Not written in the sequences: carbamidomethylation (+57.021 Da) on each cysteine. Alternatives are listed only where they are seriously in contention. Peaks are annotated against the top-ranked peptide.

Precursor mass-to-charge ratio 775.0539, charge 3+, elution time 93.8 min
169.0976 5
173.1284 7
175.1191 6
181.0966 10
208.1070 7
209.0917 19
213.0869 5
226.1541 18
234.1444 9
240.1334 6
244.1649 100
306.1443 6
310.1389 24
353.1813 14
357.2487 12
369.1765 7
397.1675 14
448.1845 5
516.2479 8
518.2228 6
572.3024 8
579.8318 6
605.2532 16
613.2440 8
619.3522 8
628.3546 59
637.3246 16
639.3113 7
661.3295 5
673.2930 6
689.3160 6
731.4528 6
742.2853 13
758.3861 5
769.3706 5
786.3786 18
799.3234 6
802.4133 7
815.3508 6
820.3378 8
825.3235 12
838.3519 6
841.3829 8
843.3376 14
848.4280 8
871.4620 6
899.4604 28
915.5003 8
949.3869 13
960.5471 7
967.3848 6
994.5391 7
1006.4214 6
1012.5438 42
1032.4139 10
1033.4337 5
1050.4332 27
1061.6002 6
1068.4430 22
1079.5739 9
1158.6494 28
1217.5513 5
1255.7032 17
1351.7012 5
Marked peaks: y2 +PK (244.1649), y3 +I (357.2487), y6 +NFI (731.4528), y8 +TQ (960.5471), y9 +T (1061.6002), y10 +P (1158.6494), y10(2+) (579.8318), y11 +P (1255.7032), y11(2+) (628.3546), b8 (838.3519), b9 +E (967.3848), b10 +T (1068.4430), y2-H2O (226.1541), y11-H2O(2+) (619.3522), b2-H2O (208.1070), b2-NH3 (209.0917), b3-NH3 (306.1443), b5-NH3 (518.2228), b6-NH3 (605.2532), b8-H2O (820.3378), b9-H2O (949.3869), b10-H2O (1050.4332), parent-NH3(3+) (769.3706), int. PD (213.0869), int. PPD (310.1389), int. PPDS (397.1675), int. PPDSSE (613.2440), int. PPTTQN (639.3113)
ID: QPPPDSSEETPPTTQNFIIPK
Est. probability: 90%
PTMs: none
Molecular formula: C103H159N25O36
Calculated monoisotopic mass: 2322.1380 Da
Error: +0.8 ppm
Explained intensity: 58%
Bonds covered: 9 of 20
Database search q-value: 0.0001
Observed mass: 2322.140 Da
Order not shown by the fragments: Q1-E8, T14-Q15, N16-I18, P20-K21

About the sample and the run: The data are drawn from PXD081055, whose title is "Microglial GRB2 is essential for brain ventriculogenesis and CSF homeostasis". The sample was sourced from Mus musculus. The study asks how loss of the adaptor protein GRB2 in microglia affects brain development and cerebrospinal fluid homeostasis. Whole brains from control (Grb2 fl/fl) mice and hydrocephalic mice with microglia-specific Grb2 deletion (Cx3cr1-Cre Grb2 fl/fl) were compared by label-free proteomics. The sample: material: whole brain; genotype: wild type (Grb2 fl/fl control). The digestion used trypsin. Acquisition details: instrument Q Exactive Plus, fragmentation HCD.